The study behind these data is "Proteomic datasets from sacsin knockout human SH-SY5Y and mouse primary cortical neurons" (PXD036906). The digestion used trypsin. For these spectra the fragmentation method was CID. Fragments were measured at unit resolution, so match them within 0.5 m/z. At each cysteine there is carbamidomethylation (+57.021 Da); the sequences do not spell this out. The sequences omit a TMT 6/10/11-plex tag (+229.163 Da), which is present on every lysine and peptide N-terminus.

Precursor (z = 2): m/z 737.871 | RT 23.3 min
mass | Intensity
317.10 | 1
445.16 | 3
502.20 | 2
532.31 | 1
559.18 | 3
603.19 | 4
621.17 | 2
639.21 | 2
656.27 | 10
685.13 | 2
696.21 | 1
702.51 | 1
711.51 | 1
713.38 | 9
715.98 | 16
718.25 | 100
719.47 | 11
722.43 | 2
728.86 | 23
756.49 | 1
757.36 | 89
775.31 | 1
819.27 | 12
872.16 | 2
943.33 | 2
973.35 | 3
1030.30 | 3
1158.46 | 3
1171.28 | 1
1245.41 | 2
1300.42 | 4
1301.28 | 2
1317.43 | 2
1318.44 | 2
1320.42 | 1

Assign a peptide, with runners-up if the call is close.
SQSADTPGPTER (confidence 0.99)

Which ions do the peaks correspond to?
b1 = 317.10, b2 = 445.16, y4 = 502.20, y5 = 559.18, b4 = 603.19, y6-NH3 = 639.21, y6 = 656.27, b5 = 718.25, parent-H2O²⁺ = 728.86, y7 = 757.36, b6 = 819.27, y8 = 872.16, b8 = 973.35, y10 = 1030.30, y11 = 1158.46, b11 = 1300.42, b11 isotope = 1301.28

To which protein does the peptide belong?
Homer protein homolog 3 (Homer3, Q99JP6), residues 157 to 168.

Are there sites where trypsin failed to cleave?
The peptide contains none.